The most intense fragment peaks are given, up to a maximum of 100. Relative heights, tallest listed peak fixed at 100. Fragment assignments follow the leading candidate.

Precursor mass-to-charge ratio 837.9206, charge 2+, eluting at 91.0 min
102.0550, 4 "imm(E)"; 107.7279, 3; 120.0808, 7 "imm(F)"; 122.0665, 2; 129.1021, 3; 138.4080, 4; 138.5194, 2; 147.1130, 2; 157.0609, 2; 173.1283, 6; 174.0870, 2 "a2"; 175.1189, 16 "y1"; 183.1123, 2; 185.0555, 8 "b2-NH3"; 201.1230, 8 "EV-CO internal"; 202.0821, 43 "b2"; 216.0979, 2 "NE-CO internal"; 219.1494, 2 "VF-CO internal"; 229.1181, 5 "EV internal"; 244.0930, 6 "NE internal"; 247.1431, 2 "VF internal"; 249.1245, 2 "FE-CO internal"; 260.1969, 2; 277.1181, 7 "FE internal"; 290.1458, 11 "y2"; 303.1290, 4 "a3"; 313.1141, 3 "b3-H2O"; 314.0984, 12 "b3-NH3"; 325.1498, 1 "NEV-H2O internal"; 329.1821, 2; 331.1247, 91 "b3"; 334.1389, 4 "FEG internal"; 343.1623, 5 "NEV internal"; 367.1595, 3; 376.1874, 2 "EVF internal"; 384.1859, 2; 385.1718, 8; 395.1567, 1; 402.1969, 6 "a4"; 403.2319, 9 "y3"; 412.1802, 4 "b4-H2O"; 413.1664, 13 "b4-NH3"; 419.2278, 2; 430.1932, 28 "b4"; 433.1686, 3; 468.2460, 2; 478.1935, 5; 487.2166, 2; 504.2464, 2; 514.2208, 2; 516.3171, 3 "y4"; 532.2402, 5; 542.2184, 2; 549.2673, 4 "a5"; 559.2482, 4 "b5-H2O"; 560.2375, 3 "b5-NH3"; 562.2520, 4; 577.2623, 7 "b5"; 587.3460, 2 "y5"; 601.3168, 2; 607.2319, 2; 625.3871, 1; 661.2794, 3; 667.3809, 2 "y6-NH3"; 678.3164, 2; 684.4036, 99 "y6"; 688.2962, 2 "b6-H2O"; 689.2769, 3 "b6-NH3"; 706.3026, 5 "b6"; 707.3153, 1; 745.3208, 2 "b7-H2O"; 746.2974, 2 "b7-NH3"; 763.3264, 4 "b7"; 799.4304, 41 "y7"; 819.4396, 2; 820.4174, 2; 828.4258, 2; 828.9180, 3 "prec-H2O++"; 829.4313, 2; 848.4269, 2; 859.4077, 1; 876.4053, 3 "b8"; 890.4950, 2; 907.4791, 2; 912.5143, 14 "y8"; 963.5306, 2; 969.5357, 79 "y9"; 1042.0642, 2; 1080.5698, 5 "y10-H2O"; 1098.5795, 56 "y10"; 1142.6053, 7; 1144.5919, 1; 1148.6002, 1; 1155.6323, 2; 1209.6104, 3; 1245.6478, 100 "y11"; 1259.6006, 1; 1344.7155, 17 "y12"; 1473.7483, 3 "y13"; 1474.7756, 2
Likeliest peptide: SNEVFEGIDPALIDR (secure)
Chemical formula: C73H115N19O26
Precursor mass error: +0.3 ppm
Share of listed intensity explained: 86%
Bonds covered: 13 of 14
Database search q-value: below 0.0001
Measured neutral mass: 1673.827 Da

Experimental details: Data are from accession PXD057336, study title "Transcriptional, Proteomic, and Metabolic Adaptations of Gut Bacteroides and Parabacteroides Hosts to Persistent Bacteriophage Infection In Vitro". Digestion of the proteins employed trypsin. Peptides were fragmented with HCD and the spectra were recorded on Orbitrap Exploris 480.